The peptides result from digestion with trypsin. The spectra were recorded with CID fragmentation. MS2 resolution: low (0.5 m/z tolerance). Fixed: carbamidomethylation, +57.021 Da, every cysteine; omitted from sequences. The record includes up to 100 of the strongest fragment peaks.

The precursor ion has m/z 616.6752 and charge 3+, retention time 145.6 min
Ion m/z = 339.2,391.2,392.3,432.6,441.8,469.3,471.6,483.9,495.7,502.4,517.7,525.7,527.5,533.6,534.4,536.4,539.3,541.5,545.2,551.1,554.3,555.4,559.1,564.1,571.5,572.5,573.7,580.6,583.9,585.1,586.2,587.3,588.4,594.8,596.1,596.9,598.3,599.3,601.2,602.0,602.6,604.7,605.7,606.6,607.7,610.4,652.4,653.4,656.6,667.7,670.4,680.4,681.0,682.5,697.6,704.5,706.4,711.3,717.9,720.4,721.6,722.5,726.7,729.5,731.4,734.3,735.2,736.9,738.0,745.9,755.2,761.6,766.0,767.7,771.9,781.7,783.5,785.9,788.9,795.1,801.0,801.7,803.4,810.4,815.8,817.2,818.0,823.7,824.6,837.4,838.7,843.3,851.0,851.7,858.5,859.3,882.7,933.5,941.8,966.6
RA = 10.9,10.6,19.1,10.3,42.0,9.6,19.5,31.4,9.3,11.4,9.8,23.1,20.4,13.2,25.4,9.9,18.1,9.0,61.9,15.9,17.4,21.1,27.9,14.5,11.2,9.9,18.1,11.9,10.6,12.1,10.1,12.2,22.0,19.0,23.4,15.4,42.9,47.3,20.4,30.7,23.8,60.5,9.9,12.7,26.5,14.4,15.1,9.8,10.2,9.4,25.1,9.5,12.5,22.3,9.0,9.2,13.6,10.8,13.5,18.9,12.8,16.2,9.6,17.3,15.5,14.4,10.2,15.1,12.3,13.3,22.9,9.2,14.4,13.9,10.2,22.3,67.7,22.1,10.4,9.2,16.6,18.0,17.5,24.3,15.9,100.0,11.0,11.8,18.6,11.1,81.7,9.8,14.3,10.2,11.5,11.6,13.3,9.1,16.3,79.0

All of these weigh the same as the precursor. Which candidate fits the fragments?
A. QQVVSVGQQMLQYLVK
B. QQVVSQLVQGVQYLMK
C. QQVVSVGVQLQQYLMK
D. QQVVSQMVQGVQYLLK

QQVVSQLVQGVQYLMK, candidate B. Matches among the b and y ions: 3 for A, 13 for B, 7 for C and 5 for D.

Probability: 0.99
Peak annotations: y7 at 838.7, y8 at 966.6, b7 at 783.5, b8(2+) at 441.8, y8(2+) at 483.9, b6 at 670.4, y6 at 781.7, y5 at 682.5, y4 at 554.3, b8 at 882.7, y9(2+) at 533.6, b15(2+) or y15-H2O(2+) at 851.7, y12(2+) at 697.6